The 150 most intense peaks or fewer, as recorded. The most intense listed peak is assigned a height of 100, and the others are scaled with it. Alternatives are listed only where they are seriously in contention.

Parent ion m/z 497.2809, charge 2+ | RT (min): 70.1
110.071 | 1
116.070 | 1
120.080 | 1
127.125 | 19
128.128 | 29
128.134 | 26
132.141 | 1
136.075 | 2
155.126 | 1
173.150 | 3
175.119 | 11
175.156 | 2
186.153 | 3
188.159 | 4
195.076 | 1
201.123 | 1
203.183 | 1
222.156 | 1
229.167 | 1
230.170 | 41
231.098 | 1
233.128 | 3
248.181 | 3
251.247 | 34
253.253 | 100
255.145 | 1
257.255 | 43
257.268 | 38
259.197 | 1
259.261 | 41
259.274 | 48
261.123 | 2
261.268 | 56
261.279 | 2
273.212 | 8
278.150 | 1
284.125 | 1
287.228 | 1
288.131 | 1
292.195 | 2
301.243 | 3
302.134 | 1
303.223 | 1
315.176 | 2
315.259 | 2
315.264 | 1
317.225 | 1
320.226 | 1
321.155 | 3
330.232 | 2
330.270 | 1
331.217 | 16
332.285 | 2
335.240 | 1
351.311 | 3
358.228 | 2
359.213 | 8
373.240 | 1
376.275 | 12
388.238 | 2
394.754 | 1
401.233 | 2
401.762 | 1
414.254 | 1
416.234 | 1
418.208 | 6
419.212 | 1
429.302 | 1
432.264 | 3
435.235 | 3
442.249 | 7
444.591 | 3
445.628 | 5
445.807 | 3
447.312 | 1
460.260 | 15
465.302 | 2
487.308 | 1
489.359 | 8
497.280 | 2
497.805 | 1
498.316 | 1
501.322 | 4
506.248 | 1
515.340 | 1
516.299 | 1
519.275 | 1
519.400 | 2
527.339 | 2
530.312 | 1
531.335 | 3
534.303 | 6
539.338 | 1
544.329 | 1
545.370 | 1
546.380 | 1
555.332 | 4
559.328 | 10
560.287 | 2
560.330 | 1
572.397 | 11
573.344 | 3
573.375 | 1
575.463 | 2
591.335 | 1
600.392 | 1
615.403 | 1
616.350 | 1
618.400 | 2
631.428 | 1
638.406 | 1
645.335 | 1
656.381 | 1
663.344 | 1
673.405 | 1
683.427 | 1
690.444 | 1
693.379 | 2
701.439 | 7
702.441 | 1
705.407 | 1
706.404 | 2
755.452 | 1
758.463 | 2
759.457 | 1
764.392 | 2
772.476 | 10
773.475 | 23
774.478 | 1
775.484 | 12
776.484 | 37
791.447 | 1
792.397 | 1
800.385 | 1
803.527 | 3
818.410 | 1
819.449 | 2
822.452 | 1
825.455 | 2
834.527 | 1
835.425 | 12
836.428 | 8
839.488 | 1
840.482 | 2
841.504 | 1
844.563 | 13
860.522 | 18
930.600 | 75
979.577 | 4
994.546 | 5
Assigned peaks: 175.119 y1, 331.217 y2, 460.260 y3, 573.344 y4, 534.303 b4, 663.344 b5, 819.449 b6, 442.249 y3-H2O, 555.332 y4-H2O, 516.299 b4-H2O, 645.335 b5-H2O, 791.447 a6, 497.280 precursor++, 136.075 immonium Y, 127.125 tag reporter, 128.128 tag reporter, 128.134 tag reporter
ID: TYRIERR
Conf.: speculative, 35%
Observed mass: 992.547 Da

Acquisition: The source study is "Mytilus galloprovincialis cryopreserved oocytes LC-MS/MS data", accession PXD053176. The sample comes from Mytilus galloprovincialis. Conditions of this sample: material: oocytes; multiplexed conditions: seawater control, DMSO 1.5 M, ethylene glycol 1.5 M, each cryoprotectant with flash freezing or monitored slow freezing; fraction: 5. Proteolysis: trypsin. The instrument used was LTQ Orbitrap Elite.